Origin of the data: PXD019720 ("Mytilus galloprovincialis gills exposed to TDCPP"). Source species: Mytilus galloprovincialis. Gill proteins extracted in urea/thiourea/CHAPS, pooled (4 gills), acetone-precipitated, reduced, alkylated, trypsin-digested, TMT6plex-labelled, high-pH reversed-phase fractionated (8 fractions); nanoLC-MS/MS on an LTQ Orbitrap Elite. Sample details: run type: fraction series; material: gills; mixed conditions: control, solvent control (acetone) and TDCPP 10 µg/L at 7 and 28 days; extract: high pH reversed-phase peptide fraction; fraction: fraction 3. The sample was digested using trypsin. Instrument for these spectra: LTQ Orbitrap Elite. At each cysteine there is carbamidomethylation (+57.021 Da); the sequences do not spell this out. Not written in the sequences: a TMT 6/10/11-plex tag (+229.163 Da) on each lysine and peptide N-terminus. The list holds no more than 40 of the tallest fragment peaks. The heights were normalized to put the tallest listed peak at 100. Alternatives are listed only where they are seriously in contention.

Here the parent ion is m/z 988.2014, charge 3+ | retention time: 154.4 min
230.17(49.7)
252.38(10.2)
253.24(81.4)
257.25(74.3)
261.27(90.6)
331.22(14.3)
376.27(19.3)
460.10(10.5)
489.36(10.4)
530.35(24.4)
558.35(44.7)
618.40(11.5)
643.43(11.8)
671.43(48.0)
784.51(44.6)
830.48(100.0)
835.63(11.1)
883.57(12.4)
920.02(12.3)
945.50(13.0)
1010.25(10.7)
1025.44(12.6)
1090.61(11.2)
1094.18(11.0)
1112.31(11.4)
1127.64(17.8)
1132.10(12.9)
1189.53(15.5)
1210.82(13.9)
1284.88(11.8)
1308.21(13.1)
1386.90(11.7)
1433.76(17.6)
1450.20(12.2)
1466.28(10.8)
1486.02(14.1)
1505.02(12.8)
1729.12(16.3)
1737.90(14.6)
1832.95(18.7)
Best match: TNIIIVEDGTEDKMDPDELK
Probability correct: 99%
Modifications: only the fixed ones
Precursor mass error: -0.0 ppm
Share of listed intensity explained: 44%
Backbone bonds with an ion: 11 of 19
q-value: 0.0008
Order not fixed by the main ion series: N2-I3, E7-D8, G9-M14, P16-D17
Assignments:
376.27: y1
489.36: y2
618.40: y3
830.48: y5
945.50: y6
331.22: b1
558.35: b3
671.43: b4
784.51: b5
883.57: b6
1127.64: b8
530.35: a3
643.43: a4
230.17: intact tag